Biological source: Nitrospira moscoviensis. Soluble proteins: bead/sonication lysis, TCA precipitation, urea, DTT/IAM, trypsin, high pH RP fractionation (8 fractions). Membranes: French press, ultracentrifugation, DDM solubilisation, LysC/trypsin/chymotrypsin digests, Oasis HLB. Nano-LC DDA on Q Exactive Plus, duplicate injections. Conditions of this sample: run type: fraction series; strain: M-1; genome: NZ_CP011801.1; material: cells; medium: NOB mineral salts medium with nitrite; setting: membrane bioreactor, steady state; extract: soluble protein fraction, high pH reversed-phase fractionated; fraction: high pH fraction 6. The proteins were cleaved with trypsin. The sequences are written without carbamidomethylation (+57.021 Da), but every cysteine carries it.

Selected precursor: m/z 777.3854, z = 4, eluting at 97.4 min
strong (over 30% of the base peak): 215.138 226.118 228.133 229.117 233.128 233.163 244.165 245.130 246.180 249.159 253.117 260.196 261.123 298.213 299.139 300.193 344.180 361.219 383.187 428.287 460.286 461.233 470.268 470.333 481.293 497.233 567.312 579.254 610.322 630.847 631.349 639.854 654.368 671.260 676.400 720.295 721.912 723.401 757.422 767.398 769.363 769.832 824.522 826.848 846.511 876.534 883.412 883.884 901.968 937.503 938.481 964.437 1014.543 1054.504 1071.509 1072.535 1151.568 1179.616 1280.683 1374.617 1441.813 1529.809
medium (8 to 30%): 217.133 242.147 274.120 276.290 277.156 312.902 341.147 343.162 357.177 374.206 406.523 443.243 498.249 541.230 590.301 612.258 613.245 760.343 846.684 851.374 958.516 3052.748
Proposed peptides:
#1 TIEVQLPGIDNLLYYDSTSTNDGHVSVR (90%)
Chemical formula: C135H212N36O48
Calculated mass: 3105.5255 Da
Explained intensity: 16%
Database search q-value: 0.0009
Protein's organism: Nitrospira moscoviensis
Neutral mass: 3105.512 Da
Fragment assignments: y3 at 361.219 | y4 at 460.286 | y6 at 654.368 | y10 at 1071.509 | y13 at 1374.617 | b2 at 215.138 | b3 at 344.180 | b4 at 443.243 | y14-H2O++ at 760.343